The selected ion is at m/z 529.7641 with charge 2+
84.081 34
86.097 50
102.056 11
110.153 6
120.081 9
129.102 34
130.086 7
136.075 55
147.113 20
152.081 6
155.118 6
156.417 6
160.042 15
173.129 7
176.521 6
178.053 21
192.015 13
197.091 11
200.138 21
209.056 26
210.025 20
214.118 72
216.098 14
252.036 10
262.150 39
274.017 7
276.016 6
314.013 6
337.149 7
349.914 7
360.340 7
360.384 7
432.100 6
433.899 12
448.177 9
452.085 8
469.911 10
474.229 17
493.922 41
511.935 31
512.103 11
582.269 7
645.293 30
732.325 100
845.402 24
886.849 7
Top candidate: VNISGNPDSR - 99%
Mods: none
Formula: C42H71N15O17
Monoisotopic mass: 1057.5152 Da
Intensity explained: 39%
Bonds covered: 5 of 9
Species: Flavobacterium johnsoniae
Observed mass: 1057.514 Da
Fragment assignments: 86.097 = immonium L/I; 197.091 = b(2)-NH3; 214.118 = b(2); 262.150 = y(2); 474.229 = y(4); 645.293 = y(6); 732.325 = y(7); 845.402 = y(8)

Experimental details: The sample under study is from Flavobacterium johnsoniae. Sample details: strain: CJ1827 (streptomycin-resistant derivative of ATCC 17061); material: cell lysate; medium: Casitone Yeast Extract (CYE); extract: anti-GFP co-immunoprecipitation after DSSO cross-linking. The digest was prepared with trypsin. The mass spectrometer was Q Exactive Plus. Where isotope peaks gave a fragment's charge, it was converted to its singly charged m/z.